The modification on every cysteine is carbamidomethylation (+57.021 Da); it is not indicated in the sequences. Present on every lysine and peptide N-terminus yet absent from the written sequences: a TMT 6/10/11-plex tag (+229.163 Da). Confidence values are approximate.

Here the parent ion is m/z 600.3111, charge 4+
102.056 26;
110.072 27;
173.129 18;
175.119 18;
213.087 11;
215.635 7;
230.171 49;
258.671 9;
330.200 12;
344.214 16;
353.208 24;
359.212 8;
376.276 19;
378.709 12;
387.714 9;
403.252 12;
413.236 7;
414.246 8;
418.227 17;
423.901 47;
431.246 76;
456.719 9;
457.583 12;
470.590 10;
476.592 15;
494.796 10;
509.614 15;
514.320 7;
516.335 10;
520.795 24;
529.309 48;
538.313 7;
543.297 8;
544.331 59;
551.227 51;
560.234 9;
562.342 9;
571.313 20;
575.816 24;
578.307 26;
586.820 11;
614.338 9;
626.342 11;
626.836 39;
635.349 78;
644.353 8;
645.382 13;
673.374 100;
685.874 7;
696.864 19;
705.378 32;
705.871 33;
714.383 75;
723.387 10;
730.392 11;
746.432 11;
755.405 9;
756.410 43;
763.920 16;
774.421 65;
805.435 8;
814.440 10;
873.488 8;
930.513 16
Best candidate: NSLETVGTPDS[Phospho]GRGRGEK - high
Modified residues: phosphorylation on S11
Error: +4.1 ppm
Share of listed intensity explained: 57%
Backbone bonds with an ion: 10 of 17
Organism: Mus musculus
Measured neutral mass: 2397.215 Da
Annotation: 673.374 b(4), 635.349 y(10)-H3PO4++, 431.246 b(2), 714.383 y(12)-H3PO4++, 774.421 b(5), 544.331 b(3), 230.171 intact tag, 529.309 y(8)-H3PO4++, 756.410 b(5)-H2O, 102.056 immonium E, 575.816 precursor-H3PO4++++, 376.276 y(1), 763.920 y(13)-H3PO4++, 930.513 b(7), 344.214 b(1), 645.382 a(4), 330.200 y(7)+++, 403.252 a(2), 213.087 internal PD, 586.820 y(9)-H3PO4++, 814.440 y(14)-H3PO4++, 516.335 a(3), 494.796 y(7)++, 562.342 y(3), 873.488 b(6), 685.874 y(11)-H3PO4++, 413.236 b(2)-H2O

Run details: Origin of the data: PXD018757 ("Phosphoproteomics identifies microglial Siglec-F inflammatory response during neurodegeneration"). Taxon: Mus musculus. Experimental condition: method: TMT labelled, phosphopeptide enrichment, LC-MS/MS. Digestion protease: trypsin. Fragment ions were generated by HCD.